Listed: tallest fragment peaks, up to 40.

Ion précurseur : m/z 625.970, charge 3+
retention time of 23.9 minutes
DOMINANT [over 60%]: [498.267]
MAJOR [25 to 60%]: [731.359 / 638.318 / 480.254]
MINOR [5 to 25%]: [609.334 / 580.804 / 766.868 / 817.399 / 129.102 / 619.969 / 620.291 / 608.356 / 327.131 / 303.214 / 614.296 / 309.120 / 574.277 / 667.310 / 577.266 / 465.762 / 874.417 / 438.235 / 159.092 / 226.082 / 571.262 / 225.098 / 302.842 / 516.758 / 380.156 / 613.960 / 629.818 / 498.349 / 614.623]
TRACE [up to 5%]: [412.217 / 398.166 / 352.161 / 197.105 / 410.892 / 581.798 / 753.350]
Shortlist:
1. QNTAWDTETSPRGERK [99%]
Theoretical neutral mass: 1874.8871 Da; Matched intensity: 47%; Cleavages seen: 8 of 15; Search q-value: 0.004; Observed mass: 1874.888 Da
Annotation:
- y_2, 303.214
- y_8++, 465.762
- y_10++, 580.804
- y_11++, 638.318
- y_12++, 731.359
- y_13++, 766.868
- y_14++, 817.399
- y_15++, 874.417
- y_1-H2O, 129.102
- b_2-H2O, 225.098
- b_2-NH3, 226.082
- b_3-NH3, 327.131
- b_4-NH3, 398.166
- precursor-H2O+++, 619.969
- precursor-NH3+++, 620.291
- W immonium, 159.092

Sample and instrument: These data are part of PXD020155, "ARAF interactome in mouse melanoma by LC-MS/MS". Sample species: Mus musculus. Conditions of this sample: strain: NRAS-mutated mouse melanoma cells; material: cultured melanoma cells; medium: HAM F-12 with 10% fetal bovine serum; extract: anti-ARAF immunoprecipitation, on-bead tryptic digest. The digestion used trypsin. Note that the data were acquired on Q Exactive HF-X with HCD fragmentation.